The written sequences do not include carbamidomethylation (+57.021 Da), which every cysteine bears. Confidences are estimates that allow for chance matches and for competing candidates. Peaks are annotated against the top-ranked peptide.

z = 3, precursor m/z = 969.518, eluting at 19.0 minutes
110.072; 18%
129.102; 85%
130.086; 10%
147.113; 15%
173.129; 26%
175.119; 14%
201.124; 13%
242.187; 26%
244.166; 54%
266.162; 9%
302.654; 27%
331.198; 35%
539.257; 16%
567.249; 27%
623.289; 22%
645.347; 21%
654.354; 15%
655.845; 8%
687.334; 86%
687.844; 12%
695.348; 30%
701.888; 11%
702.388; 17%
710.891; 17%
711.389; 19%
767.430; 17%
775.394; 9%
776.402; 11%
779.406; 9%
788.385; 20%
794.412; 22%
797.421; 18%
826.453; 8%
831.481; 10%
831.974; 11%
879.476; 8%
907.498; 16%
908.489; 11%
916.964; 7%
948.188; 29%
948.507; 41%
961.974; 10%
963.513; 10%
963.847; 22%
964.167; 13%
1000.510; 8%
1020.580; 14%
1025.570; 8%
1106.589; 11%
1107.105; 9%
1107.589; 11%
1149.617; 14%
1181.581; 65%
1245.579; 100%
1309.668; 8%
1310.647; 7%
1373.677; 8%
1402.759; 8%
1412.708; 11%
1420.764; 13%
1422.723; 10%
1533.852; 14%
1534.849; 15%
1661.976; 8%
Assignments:
m/z 147.11: y1+ +K
m/z 244.17: y2+ +P
m/z 331.20: y3+ +S
m/z 687.33: y7+
m/z 788.39: y8+ +T
m/z 1245.58: y12+
m/z 623.29: y12++
m/z 1373.68: y13+ +K
m/z 879.48: y17++
m/z 1000.51: y19++ +LE
m/z 1106.59: y21++ +VL
m/z 201.12: b2+ +SL
m/z 567.25: b5+ +NDH
m/z 695.35: b6+ +K
m/z 794.41: b7+ +V
m/z 907.50: b8+ +L
m/z 1020.58: b9+ +L
m/z 1149.62: b10+ +E
m/z 654.35: b12++ +GT
m/z 1420.76: b13+ +L
m/z 710.89: b13++
m/z 1533.85: b14+ +L
m/z 767.43: b14++
m/z 1661.98: b15+ +K
m/z 831.48: b15++
m/z 129.10: y1-H2O+
m/z 130.09: y1-NH3+
m/z 1181.58: y12-CH4SO+
m/z 1309.67: y13-CH4SO+
m/z 776.40: b7-H2O+
m/z 645.35: b12-H2O++
m/z 1402.76: b13-H2O+
m/z 701.89: b13-H2O++
m/z 702.39: b13-NH3++
m/z 173.13: a2+
m/z 539.26: a5+
m/z 963.51: prec-H2O+++
m/z 963.85: prec-NH3+++
m/z 242.19: internal LK
m/z 266.16: internal HK
m/z 110.07: immonium H
m/z 711.39: b13++ isotope
m/z 1534.85: b14+ isotope
Sequence: SLNDHKVLLEGTLLKPNM(ox)VTPGSDSPK
Estimated confidence: 0.99
Alternative assignments: none in contention
Molecular formula: C126H212N34O42S | Explained intensity: 78% | Cleavages seen: 16 of 26 | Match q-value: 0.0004 | Protein: Fructose-bisphosphate aldolase (LOC100832935, I1GXE4) | Taxon: Brachypodium distachyon | Precursor neutral mass: 2905.532 Da | Residues whose order the peaks leave open: S1-L2, N3-H5, G11-T12, P16-V19, P21-D24

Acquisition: The sample originates from Brachypodium distachyon. Sample conditions: material: leaf; health: healthy; extract: co-immunoprecipitation eluate, in-gel trypsin digest. Enzyme used for proteolysis: trypsin. Instrument = Q Exactive HF; fragmentation = HCD.